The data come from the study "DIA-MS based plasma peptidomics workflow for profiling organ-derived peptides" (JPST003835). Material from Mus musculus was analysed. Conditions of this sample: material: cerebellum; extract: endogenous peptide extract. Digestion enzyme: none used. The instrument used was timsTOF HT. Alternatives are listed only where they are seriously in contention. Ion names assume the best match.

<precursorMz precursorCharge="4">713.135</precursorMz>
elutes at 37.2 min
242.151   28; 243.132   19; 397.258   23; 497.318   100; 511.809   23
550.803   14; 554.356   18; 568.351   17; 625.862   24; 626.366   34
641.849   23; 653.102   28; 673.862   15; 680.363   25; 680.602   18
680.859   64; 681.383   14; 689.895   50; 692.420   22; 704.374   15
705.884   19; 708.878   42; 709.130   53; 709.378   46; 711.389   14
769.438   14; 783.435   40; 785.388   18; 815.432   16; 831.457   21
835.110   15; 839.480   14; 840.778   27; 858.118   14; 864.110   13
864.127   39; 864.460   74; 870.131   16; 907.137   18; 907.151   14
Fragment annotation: 242.151 -> y2-18, 243.132 -> y2-17, 397.258 -> b7^2, 497.318 -> b4, 511.809 -> b9^2, 568.351 -> b10^2, 625.862 -> b11^2, 626.366 -> b11^2 13C, 681.383 -> b12-17^2, 689.895 -> b12^2, 708.878 -> prec-17^4, 709.130 -> prec-17^4 13C, 709.378 -> prec-17^4 13C2, 839.480 -> b14^2, 864.127 -> b22^3, 864.460 -> b22^3 13C
What it could be:
1. LRLNPKAQTLDQWLEQHKGDFAQL, probability 0.90
Modified residues: none; Molecular formula: C128H201N37O37; Bonds covered: 8 of 23; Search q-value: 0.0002; Protein: NmrA-like family domain-containing protein 1 (Nmral1, Q8K2T1); Neutral mass: 2848.511 Da; Residues whose order the peaks leave open: L1-N4, P5-A7, Q8-T9, W13-L14, E15-A22, Q23-L24